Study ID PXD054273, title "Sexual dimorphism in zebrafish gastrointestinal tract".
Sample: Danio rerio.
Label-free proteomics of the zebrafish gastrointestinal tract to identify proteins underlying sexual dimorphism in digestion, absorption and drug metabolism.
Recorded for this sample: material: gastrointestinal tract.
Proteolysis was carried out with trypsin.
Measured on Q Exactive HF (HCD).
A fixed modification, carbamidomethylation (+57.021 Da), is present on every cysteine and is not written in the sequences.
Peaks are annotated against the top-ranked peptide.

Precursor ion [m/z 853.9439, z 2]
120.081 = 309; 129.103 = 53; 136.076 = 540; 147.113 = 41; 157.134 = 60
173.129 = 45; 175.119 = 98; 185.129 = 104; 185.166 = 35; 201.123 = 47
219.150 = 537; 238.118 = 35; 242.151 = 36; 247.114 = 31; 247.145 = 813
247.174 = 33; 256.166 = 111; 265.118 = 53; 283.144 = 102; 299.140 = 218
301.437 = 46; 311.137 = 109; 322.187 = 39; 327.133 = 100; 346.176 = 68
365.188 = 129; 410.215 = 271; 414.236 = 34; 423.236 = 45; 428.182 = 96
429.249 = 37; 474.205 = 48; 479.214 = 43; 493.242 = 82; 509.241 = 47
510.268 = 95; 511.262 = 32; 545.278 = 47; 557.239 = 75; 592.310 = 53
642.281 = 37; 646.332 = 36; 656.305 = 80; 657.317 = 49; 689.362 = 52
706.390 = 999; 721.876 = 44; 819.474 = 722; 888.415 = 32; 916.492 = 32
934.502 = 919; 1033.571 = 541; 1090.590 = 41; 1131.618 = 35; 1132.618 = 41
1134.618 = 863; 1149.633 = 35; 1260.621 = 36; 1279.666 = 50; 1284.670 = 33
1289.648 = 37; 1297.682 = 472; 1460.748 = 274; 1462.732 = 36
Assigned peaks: 175.119 y1; 322.187 y2; 423.236 y3; 510.268 y4; 706.390 y6; 819.474 y7; 934.502 y8; 1033.571 y9; 1134.618 y10; 1297.682 y11; 1460.748 y12; 247.145 b2; 888.415 b7; 493.242 y4-NH3; 592.310 y5-NH3; 689.362 y6-NH3; 916.492 y8-H2O; 1279.666 y11-H2O; 721.876 y12-H2O^2+; 656.305 b5-H2O; 219.150 a2; 173.129 int(TV-CO); 201.123 int(TV); 265.118 int(YT); 283.144 int(FY-CO); 299.140 int(YY-CO); 311.137 int(FY); 327.133 int(YY); 428.182 int(YYT); 474.205 int(FYY); 479.214 int(YTVD); 120.081 immonium F; 136.076 immonium Y
Best hit: VFYYTVDLPVSTFR [0.99]
Chemical formula: C83H119N17O22 | Calculated mass: 1705.8716 Da | Explained intensity: 83% | Bonds covered: 11 of 13 | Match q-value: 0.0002 | From protein: NADH dehydrogenase [ubiquinone] 1 beta subcomplex subunit 10 (ndufb10, Q6PC16) | Residues: 36-49 | Organism: Danio rerio | Neutral mass: 1705.873 Da | Order not shown by the fragments: V1-F2, P9-V10